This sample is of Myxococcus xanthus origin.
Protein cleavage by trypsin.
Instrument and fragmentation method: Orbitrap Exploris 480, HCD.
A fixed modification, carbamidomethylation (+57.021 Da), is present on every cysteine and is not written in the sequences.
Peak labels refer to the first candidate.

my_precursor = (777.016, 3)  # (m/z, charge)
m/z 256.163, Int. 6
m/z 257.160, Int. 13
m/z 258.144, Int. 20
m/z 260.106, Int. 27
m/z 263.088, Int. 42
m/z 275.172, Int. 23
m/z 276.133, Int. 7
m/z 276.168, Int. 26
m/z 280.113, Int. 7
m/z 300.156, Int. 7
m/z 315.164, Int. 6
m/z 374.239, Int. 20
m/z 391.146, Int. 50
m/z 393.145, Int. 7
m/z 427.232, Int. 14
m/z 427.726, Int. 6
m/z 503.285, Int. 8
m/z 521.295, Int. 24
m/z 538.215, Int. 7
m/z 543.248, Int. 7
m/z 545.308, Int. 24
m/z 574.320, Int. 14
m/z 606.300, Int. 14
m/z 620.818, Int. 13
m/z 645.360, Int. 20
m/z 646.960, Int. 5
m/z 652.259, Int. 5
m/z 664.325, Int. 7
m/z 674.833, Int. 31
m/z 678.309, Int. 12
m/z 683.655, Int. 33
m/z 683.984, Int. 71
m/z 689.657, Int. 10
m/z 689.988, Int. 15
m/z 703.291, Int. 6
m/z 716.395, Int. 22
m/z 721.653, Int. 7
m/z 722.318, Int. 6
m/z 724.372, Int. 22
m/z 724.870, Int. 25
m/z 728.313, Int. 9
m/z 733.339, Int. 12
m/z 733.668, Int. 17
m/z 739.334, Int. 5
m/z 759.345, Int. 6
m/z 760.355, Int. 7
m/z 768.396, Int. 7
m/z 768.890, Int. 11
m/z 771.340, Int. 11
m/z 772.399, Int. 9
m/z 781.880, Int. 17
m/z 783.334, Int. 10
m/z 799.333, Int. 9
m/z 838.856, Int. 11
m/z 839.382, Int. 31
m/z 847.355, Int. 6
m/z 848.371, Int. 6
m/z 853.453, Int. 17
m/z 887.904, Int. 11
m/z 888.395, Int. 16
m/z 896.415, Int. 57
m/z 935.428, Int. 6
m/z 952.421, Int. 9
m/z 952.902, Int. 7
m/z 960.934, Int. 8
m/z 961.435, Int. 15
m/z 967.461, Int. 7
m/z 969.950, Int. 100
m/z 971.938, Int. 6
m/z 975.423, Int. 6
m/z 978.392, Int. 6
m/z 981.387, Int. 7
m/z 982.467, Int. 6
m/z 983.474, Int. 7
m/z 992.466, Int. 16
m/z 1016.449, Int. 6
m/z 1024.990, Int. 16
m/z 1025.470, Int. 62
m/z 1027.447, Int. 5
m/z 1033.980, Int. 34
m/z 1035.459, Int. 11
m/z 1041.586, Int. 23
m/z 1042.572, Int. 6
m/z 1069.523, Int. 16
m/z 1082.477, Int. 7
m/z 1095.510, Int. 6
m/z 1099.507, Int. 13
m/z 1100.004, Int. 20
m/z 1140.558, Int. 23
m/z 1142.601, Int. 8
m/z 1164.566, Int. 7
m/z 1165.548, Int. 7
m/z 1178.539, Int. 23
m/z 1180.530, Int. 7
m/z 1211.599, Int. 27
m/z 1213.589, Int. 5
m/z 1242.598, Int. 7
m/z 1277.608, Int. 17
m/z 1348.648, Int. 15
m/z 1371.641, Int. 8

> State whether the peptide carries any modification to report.
None.

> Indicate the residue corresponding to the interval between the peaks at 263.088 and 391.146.
The spacing comes out at 128.058. That corresponds to glutamine (Q), residue mass 128.059.

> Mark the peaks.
[(969.950, "y18 2+"), (1025.470, "y19-NH3 2+"), (896.415, "y17 2+"), (391.146, "b3"), (263.088, "b2"), (1033.980, "y19 2+"), (839.382, "y16 2+"), (674.833, "y13 2+"), (260.106, "MQ internal"), (1211.599, "y12"), (724.870, "y14 2+ iso1"), (275.172, "y2"), (1140.558, "y11"), (716.395, "y7"), (724.372, "y14 2+"), (645.360, "y6"), (1100.004, "y20 2+ iso1"), (258.144, "y2-NH3"), (374.239, "y3"), (733.668, "y20 3+ iso1"), (781.880, "y15 2+"), (853.453, "y8"), (1069.523, "y10"), (1024.990, "y19-H2O 2+"), (689.988, "y19 3+ iso1"), (961.435, "y18-NH3 2+"), (1348.648, "y13"), (427.232, "y8 2+"), (606.300, "y12 2+"), (574.320, "y5"), (1099.507, "y20 2+"), (257.160, "y2-H2O"), (733.339, "y20 3+"), (771.340, "prec-NH3 3+"), (887.904, "y17-NH3 2+"), (689.657, "y19 3+"), (503.285, "y4"), (960.934, "y18-H2O 2+"), (538.215, "b4"), (300.156, "AEV internal"), (276.133, "QF internal"), (981.387, "b8"), (978.392, "b18 2+"), (652.259, "b5")]

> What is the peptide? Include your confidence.
MMQFNDDVHAASEHAAAEVQK
Estimated probability: 99%